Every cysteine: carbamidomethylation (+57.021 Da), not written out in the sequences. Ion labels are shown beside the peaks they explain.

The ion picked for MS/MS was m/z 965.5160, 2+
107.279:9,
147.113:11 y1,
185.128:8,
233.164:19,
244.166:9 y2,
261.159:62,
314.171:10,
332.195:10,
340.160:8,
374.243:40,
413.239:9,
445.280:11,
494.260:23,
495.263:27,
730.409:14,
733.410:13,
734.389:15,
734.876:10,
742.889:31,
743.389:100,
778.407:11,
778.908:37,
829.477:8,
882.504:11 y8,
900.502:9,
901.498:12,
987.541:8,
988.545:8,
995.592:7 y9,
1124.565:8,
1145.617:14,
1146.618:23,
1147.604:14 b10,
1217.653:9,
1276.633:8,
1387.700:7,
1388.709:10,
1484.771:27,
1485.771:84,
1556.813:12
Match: IYTEGEELIVTNPVQPK
Estimated confidence: 0.75
Other contenders: something else [0.25]
Precursor neutral mass: 1929.017 Da
Likely also present: LFIAPGNAGTSAVGENVAIK, charge 2, m/z 965.03; its peaks: b2 261.159, b3 374.243, b4 445.280, y7 730.409, y8 829.477, y10 987.541, y12 1145.617, y16 1484.771

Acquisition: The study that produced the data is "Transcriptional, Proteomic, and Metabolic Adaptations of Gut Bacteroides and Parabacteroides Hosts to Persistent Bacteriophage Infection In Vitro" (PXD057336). Proteins were subjected to digestion with trypsin. Fragmentation by HCD; spectra measured on Orbitrap Exploris 480.